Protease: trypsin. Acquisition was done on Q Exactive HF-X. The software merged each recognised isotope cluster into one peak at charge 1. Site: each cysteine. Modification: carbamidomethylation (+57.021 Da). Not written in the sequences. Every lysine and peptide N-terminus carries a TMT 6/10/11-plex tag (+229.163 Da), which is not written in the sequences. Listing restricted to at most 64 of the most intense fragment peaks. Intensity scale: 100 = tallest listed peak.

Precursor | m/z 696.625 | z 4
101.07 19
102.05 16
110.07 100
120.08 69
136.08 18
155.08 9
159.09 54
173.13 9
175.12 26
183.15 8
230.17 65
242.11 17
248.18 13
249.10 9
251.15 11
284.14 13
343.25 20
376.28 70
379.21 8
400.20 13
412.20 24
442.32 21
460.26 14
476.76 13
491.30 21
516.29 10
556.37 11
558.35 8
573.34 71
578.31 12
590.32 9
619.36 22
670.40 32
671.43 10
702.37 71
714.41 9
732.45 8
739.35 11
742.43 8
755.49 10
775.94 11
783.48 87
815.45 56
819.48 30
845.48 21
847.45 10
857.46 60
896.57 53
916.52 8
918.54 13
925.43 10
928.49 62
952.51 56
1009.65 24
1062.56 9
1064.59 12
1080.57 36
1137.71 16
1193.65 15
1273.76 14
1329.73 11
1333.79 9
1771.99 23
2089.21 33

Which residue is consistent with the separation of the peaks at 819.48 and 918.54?
The gap comes to 99.06. The residue that fits is valine (V), residue mass 99.07.

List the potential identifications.
IVNGEDAVPGSWPWQVSLQDK
Confidence: 99%

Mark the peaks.
immonium Q (101.07) | immonium E (102.05) | immonium W (159.09) | intact tag (230.17) | int. PGS (242.11) | b1 (343.25) | y1 (376.28) | int. PWQ (412.20) | b2 (442.32) | y2 (491.30) | b3 (556.37) | y3 (619.36) | y4 (732.45) | b5 (742.43) | y5 (819.48) | b6 (857.46) | y6 (918.54) | b7 (928.49) | y9 (1329.73)

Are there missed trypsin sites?
Count: 0.

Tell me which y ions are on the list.
y1, y2, y3, y4, y5, y6 and y9.

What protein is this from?
Chymotrypsinogen B2 (CTRB2, Q6GPI1), residues 34 to 54 (shared; other genes: 1).